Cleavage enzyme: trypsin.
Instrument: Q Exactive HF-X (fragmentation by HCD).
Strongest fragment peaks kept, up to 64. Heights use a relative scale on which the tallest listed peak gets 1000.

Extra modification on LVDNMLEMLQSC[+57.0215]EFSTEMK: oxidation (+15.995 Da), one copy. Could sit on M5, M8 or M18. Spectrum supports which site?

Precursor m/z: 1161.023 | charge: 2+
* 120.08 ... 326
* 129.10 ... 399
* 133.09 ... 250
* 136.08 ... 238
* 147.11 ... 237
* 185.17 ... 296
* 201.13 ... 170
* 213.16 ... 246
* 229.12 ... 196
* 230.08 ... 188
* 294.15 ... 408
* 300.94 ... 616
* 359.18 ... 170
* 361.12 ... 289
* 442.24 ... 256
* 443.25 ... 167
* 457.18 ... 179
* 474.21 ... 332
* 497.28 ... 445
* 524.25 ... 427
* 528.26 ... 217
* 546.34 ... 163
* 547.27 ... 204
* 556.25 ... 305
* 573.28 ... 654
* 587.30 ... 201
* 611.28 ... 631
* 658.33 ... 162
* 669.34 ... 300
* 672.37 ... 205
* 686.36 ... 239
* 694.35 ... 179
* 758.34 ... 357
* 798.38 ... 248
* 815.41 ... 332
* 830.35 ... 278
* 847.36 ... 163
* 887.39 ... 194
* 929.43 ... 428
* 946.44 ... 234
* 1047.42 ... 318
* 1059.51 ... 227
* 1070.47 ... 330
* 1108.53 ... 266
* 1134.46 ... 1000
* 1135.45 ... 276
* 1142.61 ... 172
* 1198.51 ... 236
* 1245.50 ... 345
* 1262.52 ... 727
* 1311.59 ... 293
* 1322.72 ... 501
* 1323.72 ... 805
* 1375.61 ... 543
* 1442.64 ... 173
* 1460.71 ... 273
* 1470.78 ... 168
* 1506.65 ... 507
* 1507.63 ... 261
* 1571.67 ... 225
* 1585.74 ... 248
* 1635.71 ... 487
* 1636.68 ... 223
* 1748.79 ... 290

Site: M18. Peptide: LVDNMLEMLQSC[+57.0215]EFSTEM[+15.9949]K. On the basis of y5 at 611.28, y9 at 1134.46 and y10 at 1262.52, the site that fits is M18, not M8. Supporting ion data: b5 at 573.28, y9 at 1134.46 and y10 at 1262.52. Fit: M18, not M5.

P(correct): 0.99
Interpreted peaks:
120.08	imm. F
129.10	y1-H2O
147.11	y1
185.17	a2
213.16	b2
230.08	internal-DN
294.15	y2
359.18	internal-NML
361.12	internal-DNM
442.24	b4
474.21	internal-DNML
524.25	y4
556.25	b5-NH3
573.28	b5
611.28	y5
669.34	b6-NH3
686.36	b6
694.35	y6-CH4SO
758.34	y6
798.38	b7-NH3
815.41	b7
887.39	y7
929.43	b8-NH3
946.44	b8
1047.42	y8
1070.47	y9-CH4SO
1134.46	y9
1198.51	y10-CH4SO
1245.50	y10-NH3
1262.52	y10
1375.61	y11
1442.64	y12-CH4SO
1506.65	y12
1635.71	y13
1748.79	y14